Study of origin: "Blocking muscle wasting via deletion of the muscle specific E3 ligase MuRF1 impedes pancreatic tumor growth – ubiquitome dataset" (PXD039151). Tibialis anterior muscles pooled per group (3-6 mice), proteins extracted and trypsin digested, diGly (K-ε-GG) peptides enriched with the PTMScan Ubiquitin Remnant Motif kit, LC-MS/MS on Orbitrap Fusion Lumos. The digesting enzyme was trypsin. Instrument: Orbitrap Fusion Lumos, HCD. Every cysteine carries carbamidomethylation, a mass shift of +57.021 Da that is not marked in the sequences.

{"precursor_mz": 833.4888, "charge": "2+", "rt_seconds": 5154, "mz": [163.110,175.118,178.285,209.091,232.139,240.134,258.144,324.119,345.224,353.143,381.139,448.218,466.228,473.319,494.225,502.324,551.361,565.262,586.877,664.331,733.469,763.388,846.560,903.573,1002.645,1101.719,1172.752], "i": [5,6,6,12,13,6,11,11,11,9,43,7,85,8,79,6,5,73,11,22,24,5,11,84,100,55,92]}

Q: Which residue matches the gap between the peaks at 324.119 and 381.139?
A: The residue matching the gap of 57.020 is glycine (G), residue mass 57.021.

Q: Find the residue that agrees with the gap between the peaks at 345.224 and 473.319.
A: Gap of 128.095 observed, consistent with residue mass 128.095 for lysine (K).

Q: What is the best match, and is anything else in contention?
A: [Gln->pyro-Glu]-QPDGIAVVGIFLKIGR, 99%

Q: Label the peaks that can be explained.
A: 1002.65 is y(9); 1172.75 is y(11); 466.23 is a(5); 903.57 is y(8); 494.23 is b(5); 565.26 is b(6); 1101.72 is y(10); 381.14 is b(4); 733.47 is y(6); 664.33 is b(7); 232.14 is y(2); 209.09 is b(2); 846.56 is y(7); 345.22 is y(3); 586.88 is y(11)++; 324.12 is b(3); 353.14 is a(4); 473.32 is y(4); 175.12 is y(1); 551.36 is y(10)++; 763.39 is b(8)

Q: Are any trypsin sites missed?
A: Cleavage did not occur after K13; the total is 1.

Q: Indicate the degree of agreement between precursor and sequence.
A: The deviation from the calculated m/z of 833.4880 is +1.0 ppm.

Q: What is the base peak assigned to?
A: Ion y(9) is the peak at m/z 1002.645: the last 9 residues (VGIFLKIGR), charge 1+.

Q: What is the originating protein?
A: Carbonic anhydrase 3 (Ca3, P16015), residues 136 to 151.